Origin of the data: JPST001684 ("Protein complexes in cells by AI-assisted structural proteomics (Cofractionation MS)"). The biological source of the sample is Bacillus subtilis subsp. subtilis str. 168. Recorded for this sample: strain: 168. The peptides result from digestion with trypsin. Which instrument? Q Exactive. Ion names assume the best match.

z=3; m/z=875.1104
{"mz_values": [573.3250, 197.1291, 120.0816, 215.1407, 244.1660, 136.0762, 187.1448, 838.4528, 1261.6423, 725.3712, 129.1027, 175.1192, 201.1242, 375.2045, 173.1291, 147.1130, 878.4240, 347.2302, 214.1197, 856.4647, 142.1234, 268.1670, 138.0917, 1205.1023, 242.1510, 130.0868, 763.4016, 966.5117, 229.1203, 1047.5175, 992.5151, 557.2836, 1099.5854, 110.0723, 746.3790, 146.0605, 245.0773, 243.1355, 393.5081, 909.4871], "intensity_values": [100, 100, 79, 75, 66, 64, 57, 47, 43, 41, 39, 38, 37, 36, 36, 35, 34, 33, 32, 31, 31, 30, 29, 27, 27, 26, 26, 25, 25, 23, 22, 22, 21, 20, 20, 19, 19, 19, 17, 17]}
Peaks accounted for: y1 147.1130, y3 347.2302, y5 573.3250, y6 763.4016, y7 878.4240, y20++ 1205.1023, b2 215.1407, b11 1261.6423, y1-H2O 129.1027, y1-NH3 130.0868, y6-NH3 746.3790, b2-H2O 197.1291, b3-H2O 268.1670, a2 187.1448, internal SI-CO 173.1291, internal SI 201.1242, internal DL 229.1203, internal LE 243.1355, internal ED 245.0773, imm(Y) 136.0762
ID: ITAYADRLLEDLEELDW(kyn)PESIK
Probability correct: 0.40
Other possibilities: something unlisted 0.60